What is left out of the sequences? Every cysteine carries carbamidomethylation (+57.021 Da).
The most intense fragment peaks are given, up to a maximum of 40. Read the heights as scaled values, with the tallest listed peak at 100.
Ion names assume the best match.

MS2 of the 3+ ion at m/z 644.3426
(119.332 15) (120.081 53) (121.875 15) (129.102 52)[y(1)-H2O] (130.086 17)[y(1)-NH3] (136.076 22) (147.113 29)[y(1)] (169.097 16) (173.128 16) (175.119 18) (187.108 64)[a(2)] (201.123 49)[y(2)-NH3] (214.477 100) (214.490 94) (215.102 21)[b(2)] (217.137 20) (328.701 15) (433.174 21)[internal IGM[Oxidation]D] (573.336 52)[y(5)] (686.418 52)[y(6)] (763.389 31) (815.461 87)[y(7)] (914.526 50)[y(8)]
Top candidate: DVIGM[Oxidation]DIGSIVELNQLAK
Chance of being right: 0.90
Modified residues: oxidation on M5
Chemical formula: C83H143N21O29S
Calculated mass: 1930.0081 Da
Precursor error: -1.1 ppm
Matched intensity: 54%
Backbone bonds with an ion: 6 of 17
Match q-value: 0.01
Protein match: Flagellar motor switch protein FliN (NAMH_1345, B9L5V0)
Residues: 210-227
Precursor neutral mass: 1930.006 Da

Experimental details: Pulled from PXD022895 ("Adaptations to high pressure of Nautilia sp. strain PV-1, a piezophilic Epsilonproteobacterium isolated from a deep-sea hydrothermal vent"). The sample derives from Nautilia sp. PV-1. The sample: strain: PV-1; material: cells; genome: NZ_CP026530. The sample was digested using trypsin. The peptides were measured on Q Exactive HF.